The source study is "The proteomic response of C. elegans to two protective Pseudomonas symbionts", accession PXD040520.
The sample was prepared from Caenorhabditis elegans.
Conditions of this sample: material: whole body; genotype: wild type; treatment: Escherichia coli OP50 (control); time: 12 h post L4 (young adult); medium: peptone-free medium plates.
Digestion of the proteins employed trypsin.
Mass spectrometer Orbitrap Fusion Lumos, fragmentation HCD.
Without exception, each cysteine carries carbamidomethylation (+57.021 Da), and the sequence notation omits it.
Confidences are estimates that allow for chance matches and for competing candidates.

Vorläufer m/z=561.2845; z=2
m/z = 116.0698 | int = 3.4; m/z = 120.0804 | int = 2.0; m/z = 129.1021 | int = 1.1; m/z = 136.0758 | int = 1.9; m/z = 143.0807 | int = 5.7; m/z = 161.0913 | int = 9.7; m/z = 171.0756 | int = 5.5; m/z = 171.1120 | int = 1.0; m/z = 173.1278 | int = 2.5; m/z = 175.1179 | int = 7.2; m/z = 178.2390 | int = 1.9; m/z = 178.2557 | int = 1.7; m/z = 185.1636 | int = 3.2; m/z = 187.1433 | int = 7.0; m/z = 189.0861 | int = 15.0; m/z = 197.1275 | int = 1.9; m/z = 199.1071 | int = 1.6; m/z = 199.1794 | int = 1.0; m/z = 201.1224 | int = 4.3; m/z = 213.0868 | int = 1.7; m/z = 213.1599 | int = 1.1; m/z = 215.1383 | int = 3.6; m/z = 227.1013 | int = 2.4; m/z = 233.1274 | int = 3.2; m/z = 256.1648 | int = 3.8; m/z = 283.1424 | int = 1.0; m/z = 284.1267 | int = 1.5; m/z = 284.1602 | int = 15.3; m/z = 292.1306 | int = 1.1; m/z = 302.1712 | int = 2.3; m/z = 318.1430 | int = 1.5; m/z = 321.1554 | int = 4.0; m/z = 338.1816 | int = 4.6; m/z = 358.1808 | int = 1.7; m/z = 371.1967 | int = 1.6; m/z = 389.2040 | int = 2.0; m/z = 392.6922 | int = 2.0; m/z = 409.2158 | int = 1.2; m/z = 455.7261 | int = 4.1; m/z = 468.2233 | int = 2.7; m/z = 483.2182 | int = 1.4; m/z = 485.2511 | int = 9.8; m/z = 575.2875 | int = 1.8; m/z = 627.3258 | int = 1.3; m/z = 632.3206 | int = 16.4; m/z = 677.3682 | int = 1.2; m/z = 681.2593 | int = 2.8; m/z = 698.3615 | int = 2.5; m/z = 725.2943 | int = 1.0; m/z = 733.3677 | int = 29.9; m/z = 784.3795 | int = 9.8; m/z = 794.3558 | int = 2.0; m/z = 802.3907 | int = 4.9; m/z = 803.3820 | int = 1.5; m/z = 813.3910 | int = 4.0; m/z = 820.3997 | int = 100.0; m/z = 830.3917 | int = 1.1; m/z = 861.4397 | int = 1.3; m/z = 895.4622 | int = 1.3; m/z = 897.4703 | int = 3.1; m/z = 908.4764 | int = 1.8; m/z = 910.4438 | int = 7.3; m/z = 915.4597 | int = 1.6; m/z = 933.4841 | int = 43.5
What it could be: {"STISTFFYR": 0.99}
Mods: none; Chemical formula: C53H76N12O15; Calculated monoisotopic mass: 1120.5553 Da; Bonds covered: 7 of 8; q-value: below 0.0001; Organism: Caenorhabditis elegans
Identified fragments: imm. F 120.08; imm. Y 136.08; a2 161.09; b2-H2O 171.08; int. IS-CO 173.13; y1 175.12; int. TI-CO 187.14; b2 189.09; int. TI-H2O 197.13; int. IS 201.12; int. TI 215.14; b3-H2O 284.16; b3 302.17; y2-NH3 321.16; y2 338.18; y5-H2O++ 358.18; b4-H2O 371.20; b4 389.20; y3-NH3 468.22; y3 485.25; y4 632.32; y5 733.37; y6-H2O 802.39; y6 820.40; y7 933.48